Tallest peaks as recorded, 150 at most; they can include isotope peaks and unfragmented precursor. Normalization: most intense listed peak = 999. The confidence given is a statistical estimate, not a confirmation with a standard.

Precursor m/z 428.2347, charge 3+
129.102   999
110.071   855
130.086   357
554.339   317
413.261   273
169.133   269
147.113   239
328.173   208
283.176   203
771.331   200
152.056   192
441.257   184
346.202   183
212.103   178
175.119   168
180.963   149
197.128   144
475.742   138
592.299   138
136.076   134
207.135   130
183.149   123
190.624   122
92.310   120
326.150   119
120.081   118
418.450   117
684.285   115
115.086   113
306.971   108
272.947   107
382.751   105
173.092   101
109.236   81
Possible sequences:
1) GRNIIHGSDSVK - 99%
Elemental formula: C53H91N19O18; Theoretical neutral mass: 1281.6789 Da; Matched intensity: 55%; Cleavages seen: 6 of 11; Protein match: Nucleoside diphosphate kinase A (Nme1, P15532); Protein's organism: Mus musculus; Order not fixed by the main ion series: G1-N3, G7-D9, S10-V11
Ion assignments:
  110.071 immonium H
  129.102 y1-H2O
  130.086 y1-NH3
  147.113 y1
  328.173 b3
  346.202 b6 2+
  413.261 a4
  441.257 b4
  475.742 b9 2+
  554.339 b5
  592.299 y6

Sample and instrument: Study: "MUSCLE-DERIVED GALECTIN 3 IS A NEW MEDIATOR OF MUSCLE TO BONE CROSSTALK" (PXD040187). Sample organism: Mus musculus. Protease for the digest: trypsin. Acquired on Q Exactive.